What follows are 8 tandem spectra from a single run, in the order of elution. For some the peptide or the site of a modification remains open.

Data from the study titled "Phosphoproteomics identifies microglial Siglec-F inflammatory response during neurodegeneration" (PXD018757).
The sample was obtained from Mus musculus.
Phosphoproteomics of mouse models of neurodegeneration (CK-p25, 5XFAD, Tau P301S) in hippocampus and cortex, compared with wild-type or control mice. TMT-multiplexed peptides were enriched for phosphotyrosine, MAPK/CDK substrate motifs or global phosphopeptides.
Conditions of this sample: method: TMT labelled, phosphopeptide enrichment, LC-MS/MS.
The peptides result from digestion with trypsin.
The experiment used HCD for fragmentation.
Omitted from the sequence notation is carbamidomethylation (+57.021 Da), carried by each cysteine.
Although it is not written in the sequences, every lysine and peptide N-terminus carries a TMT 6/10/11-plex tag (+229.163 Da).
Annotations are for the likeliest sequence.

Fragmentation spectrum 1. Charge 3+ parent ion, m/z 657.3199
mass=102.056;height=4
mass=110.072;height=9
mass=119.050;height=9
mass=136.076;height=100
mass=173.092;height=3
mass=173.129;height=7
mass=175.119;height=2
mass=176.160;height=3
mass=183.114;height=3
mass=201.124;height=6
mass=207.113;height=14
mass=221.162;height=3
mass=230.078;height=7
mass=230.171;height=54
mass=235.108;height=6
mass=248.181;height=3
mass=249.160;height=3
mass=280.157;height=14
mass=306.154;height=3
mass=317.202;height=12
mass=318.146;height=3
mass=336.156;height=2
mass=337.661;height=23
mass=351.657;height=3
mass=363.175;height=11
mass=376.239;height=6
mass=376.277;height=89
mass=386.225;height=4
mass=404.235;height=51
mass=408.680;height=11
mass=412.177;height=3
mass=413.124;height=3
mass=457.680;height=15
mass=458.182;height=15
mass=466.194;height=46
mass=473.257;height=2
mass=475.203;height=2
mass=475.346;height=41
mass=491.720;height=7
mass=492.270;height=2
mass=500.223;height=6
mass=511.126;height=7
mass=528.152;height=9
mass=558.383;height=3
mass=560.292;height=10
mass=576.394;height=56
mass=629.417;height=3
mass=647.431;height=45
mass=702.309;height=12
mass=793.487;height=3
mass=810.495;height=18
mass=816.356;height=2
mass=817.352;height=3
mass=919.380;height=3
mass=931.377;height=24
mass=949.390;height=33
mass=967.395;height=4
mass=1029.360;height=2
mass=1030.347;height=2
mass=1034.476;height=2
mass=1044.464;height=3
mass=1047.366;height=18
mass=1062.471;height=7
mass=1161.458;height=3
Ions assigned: Y immonium at 136.076, int. AT at 173.092, int. TV-CO at 173.129, int. TV-H2O at 183.114, int. TV at 201.124, int. YA-CO at 207.113, int. ND at 230.078, whole tag at 230.171, int. YA at 235.108, b1 at 317.202, int. YAT-H2O at 318.146, int. YAT at 336.156, a2 at 376.239, y1 at 376.277, b2-H2O at 386.225, b2 at 404.235, b3-H2O at 473.257, y2 at 475.346, y3-H2O at 558.383, b4-H3PO4 at 560.292, y3 at 576.394, y4-H2O at 629.417, y4 at 647.431, y5 at 810.495, b7-H3PO4 at 949.390, b7-H2O at 1029.360, b7-NH3 at 1030.347, b7 at 1047.366, b8-H3PO4 at 1062.471
Candidate peptides:
1. SSSS[+79.9663]CNDLYATVK (0.55)
2. SSS[+79.9663]SCNDLYATVK (0.40)

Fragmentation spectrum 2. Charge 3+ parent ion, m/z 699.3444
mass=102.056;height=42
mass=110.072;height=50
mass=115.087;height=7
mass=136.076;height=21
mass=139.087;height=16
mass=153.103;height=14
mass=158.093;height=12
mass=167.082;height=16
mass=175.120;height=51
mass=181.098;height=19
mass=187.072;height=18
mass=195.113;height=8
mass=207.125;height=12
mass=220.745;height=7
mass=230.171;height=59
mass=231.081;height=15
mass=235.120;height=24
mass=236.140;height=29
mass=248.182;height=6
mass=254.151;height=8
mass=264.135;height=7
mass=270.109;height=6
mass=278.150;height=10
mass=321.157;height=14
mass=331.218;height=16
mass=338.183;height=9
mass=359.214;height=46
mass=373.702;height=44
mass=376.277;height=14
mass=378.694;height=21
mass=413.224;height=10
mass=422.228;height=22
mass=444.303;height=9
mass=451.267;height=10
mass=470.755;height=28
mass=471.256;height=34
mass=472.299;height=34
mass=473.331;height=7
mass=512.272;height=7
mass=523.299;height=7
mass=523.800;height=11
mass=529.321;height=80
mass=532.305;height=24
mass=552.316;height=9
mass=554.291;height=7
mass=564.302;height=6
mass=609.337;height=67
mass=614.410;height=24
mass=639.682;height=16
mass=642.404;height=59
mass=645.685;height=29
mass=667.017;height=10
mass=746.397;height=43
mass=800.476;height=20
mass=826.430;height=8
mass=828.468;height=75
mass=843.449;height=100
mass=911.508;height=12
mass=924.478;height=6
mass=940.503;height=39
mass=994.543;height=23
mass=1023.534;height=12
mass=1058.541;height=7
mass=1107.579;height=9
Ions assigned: E immonium at 102.056, H immonium at 110.072, Y immonium at 136.076, y1-NH3 at 158.093, y1 at 175.120, int. GE at 187.072, int. PP at 195.113, int. PH-CO at 207.125, whole tag at 230.171, int. PH at 235.120, y2-NH3 at 321.157, a1 at 331.218, y2 at 338.183, b1 at 359.214, y6^2 at 373.702, y7-H2O^2 at 413.224, y7^2 at 422.228, a2 at 444.303, y3 at 451.267, y8^2 at 470.755, b2 at 472.299, y9-H3PO4^2 at 512.272, b3 at 529.321, y4 at 552.316, y5 at 609.337, a4 at 614.410, b4 at 642.404, y6 at 746.397, a6 at 800.476, y7-NH3 at 826.430, b6 at 828.468, y7 at 843.449, b7-CH4SO at 911.508, y8 at 940.503, y9-H3PO4 at 1023.534, b8-H3PO4 at 1058.541
Candidate peptides:
1. ELGLGEM[+15.9949]T[+79.9663]PPHGTLYR (0.99)
Formula: C86[13C]4H144N22[15N]O30PS
Explained intensity: 74%
Bond coverage: 13 of 15

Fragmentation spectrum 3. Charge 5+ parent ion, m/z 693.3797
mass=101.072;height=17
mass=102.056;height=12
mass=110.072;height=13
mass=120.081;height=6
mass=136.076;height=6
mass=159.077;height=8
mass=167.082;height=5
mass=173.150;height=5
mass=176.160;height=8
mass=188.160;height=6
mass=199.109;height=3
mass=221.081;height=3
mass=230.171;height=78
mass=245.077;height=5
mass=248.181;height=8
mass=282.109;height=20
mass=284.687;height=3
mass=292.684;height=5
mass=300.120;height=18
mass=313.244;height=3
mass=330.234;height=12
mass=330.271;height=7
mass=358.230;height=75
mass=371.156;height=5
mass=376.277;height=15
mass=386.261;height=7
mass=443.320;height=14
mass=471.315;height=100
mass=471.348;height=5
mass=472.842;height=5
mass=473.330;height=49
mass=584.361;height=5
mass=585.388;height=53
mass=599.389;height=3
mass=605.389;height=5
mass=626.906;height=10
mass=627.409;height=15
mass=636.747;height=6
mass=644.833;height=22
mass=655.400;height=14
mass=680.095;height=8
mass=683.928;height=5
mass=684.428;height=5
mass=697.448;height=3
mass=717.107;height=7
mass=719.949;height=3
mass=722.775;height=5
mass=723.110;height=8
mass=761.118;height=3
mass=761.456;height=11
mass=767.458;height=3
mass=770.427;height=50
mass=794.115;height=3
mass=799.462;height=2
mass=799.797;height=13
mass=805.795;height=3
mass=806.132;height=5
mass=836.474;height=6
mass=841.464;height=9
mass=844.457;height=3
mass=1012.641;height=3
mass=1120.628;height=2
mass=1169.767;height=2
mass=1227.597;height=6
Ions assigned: Q immonium at 101.072, E immonium at 102.056, whole tag at 230.171, int. DE at 245.077, int. PSD-H2O at 282.109, int. PSD at 300.120, a1 at 330.234, b1 at 358.230, int. PSDA at 371.156, y1 at 376.277, a2 at 443.320, b2 at 471.315, int. LK at 471.348, y2 at 473.330, int. PEK at 584.361, y6^2 at 585.388, y7-H3PO4^2 at 626.906, a4 at 627.409, b4 at 655.400, y8-H3PO4^2 at 683.928, y8-H3PO4^2 M+1 at 684.428, int. PEKI at 697.448, b5 at 770.427, b6 at 841.464, y6 at 1169.767
Candidate peptides:
1. QLPSDAQDDEELKANT[+79.9663]PEKIPK (0.90)
Formula: C137[13C]16H253N32[15N]4O51P
Explained intensity: 73%
Bond coverage: 8 of 21

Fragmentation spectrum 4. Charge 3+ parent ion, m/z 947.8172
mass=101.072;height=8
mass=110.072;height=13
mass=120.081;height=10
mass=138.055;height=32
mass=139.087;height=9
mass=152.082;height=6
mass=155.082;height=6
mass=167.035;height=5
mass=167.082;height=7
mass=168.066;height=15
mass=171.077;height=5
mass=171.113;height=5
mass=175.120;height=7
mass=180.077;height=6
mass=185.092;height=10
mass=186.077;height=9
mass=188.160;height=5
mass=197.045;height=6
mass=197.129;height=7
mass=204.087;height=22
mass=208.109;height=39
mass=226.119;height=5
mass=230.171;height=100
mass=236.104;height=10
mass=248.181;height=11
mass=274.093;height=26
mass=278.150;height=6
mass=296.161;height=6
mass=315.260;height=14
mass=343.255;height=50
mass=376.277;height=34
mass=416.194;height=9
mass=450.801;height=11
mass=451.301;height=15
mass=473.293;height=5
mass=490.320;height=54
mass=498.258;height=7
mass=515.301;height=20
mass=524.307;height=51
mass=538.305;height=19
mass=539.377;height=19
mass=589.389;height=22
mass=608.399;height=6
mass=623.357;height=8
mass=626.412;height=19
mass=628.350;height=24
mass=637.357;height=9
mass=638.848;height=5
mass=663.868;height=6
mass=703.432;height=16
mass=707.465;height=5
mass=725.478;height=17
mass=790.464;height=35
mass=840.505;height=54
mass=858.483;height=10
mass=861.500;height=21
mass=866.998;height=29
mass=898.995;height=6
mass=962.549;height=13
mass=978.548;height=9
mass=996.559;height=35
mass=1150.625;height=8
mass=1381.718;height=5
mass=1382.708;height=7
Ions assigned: int. PV at 197.129, whole tag at 230.171, int. PPT-H2O at 278.150, int. PPT at 296.161, a1 at 315.260, b1 at 343.255, y1 at 376.277, y2-NH3 at 473.293, y2 at 490.320, int. PVSVD at 498.258, b3 at 539.377, y3 at 589.389, b4-H2O at 608.399, b4 at 626.412, y4 at 703.432, b5-H2O at 707.465, b5 at 725.478, y5 at 790.464, b6 at 840.505, y6 at 861.500, y7 at 962.549, b8-H3PO4 at 996.559, y9 at 1150.625, y12 at 1381.718
Candidate peptides:
1. LPVSVDSS[+79.9663]PPTAGSSSTTASNVNK (0.80)
2. LPVSVDS[+79.9663]SPPTAGSSSTTASNVNK (0.20)

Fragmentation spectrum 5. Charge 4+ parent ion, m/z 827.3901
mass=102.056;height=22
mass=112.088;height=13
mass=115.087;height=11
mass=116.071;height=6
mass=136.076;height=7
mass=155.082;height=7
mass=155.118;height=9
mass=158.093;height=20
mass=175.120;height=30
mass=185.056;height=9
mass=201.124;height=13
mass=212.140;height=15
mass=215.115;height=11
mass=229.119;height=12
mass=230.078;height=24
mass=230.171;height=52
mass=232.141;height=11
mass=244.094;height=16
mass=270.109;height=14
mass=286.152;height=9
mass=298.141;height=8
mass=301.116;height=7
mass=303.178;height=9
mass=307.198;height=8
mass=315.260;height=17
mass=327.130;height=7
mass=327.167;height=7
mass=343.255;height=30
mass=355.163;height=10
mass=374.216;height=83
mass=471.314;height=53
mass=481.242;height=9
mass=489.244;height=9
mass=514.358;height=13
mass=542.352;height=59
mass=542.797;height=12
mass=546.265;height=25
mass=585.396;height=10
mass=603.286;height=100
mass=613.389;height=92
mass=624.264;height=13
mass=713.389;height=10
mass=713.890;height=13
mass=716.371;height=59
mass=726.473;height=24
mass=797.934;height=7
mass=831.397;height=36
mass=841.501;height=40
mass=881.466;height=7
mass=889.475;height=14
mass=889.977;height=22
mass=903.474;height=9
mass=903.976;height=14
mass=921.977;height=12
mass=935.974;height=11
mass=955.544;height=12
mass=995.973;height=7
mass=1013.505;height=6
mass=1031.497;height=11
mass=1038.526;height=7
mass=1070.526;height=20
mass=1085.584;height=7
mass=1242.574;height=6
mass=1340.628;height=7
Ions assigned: E immonium at 102.056, R-NH3 immonium at 112.088, y1-NH3 at 158.093, y1 at 175.120, whole tag at 230.171, a1 at 315.260, b1 at 343.255, b2 at 471.314, a3 at 514.358, b3 at 542.352, a4 at 585.396, b4 at 613.389, y9-H2O at 1031.497, b10 at 1340.628
Candidate peptides:
1. LQAAES[+79.9663]LCSAQHSHVIESSDLSEETIR (0.25)
2. LQAAESLCSAQHSHVIESSDLSEET[+79.9663]IR (0.15)
3. LQAAESLCSAQHSHVIESSDLS[+79.9663]EETIR (0.15)

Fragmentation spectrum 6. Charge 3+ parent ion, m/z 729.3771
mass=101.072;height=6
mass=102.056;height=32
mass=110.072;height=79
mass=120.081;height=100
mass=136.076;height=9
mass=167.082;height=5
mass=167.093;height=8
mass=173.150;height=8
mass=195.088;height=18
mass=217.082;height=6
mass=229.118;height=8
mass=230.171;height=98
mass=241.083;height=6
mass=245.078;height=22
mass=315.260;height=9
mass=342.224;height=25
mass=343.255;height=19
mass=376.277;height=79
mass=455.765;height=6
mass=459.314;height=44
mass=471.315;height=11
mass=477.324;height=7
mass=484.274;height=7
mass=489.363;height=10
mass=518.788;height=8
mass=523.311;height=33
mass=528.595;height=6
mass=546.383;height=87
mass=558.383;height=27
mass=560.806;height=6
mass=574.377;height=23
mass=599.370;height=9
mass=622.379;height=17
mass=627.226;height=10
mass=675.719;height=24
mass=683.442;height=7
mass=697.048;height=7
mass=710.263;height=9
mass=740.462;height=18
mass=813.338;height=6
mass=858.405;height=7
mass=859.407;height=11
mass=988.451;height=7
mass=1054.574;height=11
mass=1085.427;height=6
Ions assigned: Q immonium at 101.072, E immonium at 102.056, H immonium at 110.072, F immonium at 120.081, int. GH-CO at 167.093, int. GH at 195.088, whole tag at 230.171, a1 at 315.260, y4^2 at 342.224, b1 at 343.255, y1 at 376.277, b2 at 471.315, y2 at 489.363, y3 at 546.383, b3 at 599.370, y4 at 683.442, y5 at 740.462, y13^2 at 858.405, b8-H3PO4 at 1054.574
Candidate peptides:
1. IQQLS[+79.9663]EGSM[+15.9949]FGHGLK (0.95)
Formula: C87[13C]8H155N22[15N]2O30PS
Explained intensity: 66%
Bond coverage: 8 of 14

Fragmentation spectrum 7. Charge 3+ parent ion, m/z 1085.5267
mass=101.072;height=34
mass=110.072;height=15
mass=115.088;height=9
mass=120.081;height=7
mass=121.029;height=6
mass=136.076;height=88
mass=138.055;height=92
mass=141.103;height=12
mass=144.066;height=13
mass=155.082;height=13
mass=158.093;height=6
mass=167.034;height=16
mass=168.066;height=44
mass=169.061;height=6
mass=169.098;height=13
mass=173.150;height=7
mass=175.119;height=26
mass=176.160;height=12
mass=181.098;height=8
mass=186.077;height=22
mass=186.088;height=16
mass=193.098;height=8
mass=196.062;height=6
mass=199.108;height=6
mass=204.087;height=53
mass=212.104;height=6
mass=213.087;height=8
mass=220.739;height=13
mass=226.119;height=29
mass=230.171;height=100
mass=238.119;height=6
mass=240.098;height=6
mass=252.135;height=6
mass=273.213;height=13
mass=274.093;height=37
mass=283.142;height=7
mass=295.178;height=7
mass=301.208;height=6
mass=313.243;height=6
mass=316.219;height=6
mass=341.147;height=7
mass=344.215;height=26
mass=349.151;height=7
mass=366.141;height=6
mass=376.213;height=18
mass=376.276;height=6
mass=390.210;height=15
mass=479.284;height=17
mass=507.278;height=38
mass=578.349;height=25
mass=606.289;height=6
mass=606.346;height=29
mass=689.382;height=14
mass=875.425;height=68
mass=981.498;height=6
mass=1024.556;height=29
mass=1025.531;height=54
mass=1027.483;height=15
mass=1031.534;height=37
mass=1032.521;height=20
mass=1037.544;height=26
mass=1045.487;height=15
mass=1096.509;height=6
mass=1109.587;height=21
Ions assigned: Q immonium at 101.072, Y immonium at 136.076, y1-NH3 at 158.093, y1 at 175.119, whole tag at 230.171, a1 at 316.219, b1 at 344.215, y3 at 390.210, a2 at 479.284, b2 at 507.278, a3 at 578.349, y5 at 606.289, b3 at 606.346, b4-CH4SO at 689.382, y8 at 875.425, b6 at 981.498, b7-CH4SO at 1032.521, y10-H3PO4 at 1045.487
Candidate peptides:
1. NYVM[+15.9949]IDDISELTKDST[+79.9663]PTASESQR (0.65)
2. NYVM[+15.9949]IDDISELTKDS[+79.9663]TPTASESQR (0.20)

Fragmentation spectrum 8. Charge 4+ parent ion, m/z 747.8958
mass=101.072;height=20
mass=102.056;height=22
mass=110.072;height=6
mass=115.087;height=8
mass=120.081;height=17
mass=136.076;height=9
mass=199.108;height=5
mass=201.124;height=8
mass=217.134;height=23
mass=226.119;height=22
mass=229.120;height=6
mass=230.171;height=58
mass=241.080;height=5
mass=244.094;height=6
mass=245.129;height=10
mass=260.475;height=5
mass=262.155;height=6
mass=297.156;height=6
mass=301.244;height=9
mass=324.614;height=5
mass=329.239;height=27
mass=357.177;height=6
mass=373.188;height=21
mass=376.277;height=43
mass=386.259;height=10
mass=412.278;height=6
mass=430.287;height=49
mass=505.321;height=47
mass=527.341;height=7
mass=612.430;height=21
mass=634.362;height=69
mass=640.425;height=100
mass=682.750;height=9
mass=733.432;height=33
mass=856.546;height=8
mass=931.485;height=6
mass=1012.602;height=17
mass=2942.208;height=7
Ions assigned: Q immonium at 101.072, E immonium at 102.056, H immonium at 110.072, F immonium at 120.081, int. TP at 199.108, int. VE-CO at 201.124, int. PF-CO at 217.134, int. QP at 226.119, int. VE at 229.120, whole tag at 230.171, int. PF at 245.129, int. PQA at 297.156, a1 at 301.244, b1 at 329.239, int. PFQ at 373.188, y1 at 376.277, b2-H2O at 412.278, b2 at 430.287, y2 at 505.321, b3 at 527.341, a4 at 612.430, y3 at 634.362, b4 at 640.425, y4 at 733.432, b7 at 1012.602
Candidate peptides:
1. VTPLPFQPQAS[+79.9663]SHETLNVVEEK (0.30)
2. VTPLPFQPQASS[+79.9663]HETLNVVEEK (0.30)
3. VTPLPFQPQASSHET[+79.9663]LNVVEEK (0.25)